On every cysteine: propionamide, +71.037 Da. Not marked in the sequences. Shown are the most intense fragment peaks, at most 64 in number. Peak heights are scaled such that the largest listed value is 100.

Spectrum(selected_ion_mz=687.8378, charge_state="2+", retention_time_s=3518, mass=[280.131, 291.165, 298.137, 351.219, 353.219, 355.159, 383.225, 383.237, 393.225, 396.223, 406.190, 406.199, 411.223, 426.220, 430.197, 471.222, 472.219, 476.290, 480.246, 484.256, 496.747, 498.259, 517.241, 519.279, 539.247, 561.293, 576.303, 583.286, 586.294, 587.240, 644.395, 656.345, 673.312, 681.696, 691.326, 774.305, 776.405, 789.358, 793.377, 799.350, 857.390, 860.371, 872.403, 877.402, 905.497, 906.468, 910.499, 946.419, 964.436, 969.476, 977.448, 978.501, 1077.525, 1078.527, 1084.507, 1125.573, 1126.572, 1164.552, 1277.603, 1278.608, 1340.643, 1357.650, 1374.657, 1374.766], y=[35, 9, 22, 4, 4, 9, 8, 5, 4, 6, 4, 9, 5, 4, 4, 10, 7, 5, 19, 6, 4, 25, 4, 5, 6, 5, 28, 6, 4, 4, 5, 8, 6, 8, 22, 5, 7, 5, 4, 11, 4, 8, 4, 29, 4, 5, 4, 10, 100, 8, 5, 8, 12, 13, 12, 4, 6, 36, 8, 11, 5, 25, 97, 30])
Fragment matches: 291.165 y3 +GSK, 406.190 y4 +D, 519.279 y5 +L, 964.436 y9, 1077.525 y10 +I, 298.137 b3 +(-17.03)-QSV, 411.223 b4 +I, 969.476 b9, 1084.507 b10 +D, 946.419 y9-H2O, 280.131 b3-H2O, 383.225 a4, 1374.657 prec, 1078.527 y10 isotope
Candidate: (-17.03)-QSVIEMANLDGSK, 90%
Elemental formula: C57H95N15O22S
Bonds covered: 5 of 12
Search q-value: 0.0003
Source protein: Pro-epidermal growth factor (EGF, P01133)
Observed mass: 1373.661 Da
Residues the ladder does not order: Q1-V3, E5-N8, G11-K13

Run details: Organism(s): Homo sapiens. Conditions of this sample: material: cerebral cortex; clinical group: chronic traumatic encephalopathy; extract: sarkosyl-insoluble fraction. For digestion, trypsin was used. Instrument = timsTOF Pro.